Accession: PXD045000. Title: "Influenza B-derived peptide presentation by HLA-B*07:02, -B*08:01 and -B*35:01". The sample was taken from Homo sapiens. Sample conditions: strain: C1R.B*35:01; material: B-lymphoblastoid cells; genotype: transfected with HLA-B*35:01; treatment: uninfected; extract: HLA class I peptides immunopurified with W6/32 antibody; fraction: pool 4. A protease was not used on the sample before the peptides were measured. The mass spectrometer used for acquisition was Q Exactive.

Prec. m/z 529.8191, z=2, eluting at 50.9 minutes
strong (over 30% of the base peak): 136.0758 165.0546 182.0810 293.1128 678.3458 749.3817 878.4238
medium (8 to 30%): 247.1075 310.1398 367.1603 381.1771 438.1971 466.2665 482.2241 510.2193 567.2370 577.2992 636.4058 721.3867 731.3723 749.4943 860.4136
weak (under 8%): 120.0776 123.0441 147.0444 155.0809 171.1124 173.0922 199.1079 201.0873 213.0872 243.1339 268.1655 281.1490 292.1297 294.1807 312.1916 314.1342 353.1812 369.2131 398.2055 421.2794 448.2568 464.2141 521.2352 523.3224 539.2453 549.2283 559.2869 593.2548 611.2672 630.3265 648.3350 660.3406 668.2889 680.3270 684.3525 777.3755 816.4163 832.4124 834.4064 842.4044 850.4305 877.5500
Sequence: KPSPLLLQY
Assignment confidence: 99%
Chemical formula: C51H83N11O13 | Calculated mass: 1057.6172 Da | Precursor mass error: +6.1 ppm | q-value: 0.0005 | Neutral mass: 1057.624 Da
Fragment matches: 136.08 (Y immonium); 182.08 (y_1); 292.13 (y_2-H2O); 293.11 (y_2-NH3); 310.14 (y_2); 523.32 (b_5); 636.41 (b_6); 749.49 (b_7); 877.55 (b_8)